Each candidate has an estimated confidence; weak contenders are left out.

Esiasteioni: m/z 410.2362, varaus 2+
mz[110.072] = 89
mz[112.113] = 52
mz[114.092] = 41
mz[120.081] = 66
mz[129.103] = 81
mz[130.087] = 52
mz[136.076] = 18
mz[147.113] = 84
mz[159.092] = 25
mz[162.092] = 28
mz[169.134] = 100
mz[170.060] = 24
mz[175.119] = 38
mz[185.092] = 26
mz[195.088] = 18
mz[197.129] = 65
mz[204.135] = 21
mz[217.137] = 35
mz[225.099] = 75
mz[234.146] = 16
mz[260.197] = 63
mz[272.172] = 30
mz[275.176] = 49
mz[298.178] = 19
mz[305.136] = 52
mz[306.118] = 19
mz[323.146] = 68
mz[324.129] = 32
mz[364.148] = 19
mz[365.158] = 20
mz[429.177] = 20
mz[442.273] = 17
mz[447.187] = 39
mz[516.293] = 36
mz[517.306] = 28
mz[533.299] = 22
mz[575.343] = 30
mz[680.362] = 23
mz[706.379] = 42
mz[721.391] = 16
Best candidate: [Delta:H(2)C(2)]-IGTFDLK (confidence 0.80); else another sequence or form (confidence 0.20)
Measured neutral mass: 818.458 Da
Annotated peaks: a1 112.113, imm. F 120.081, y1-H2O 129.103, y1-NH3 130.087, y1 147.113, a2 169.134, b2 197.129, y2 260.197, b3 298.178, internal TFD 364.148, y6 680.362

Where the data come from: This sample is of Homo sapiens origin. The sample: strain: HEK293T; material: cells; treatment: bait: NME4. The peptides come from proteins digested with trypsin. These are HCD spectra acquired on Q Exactive HF.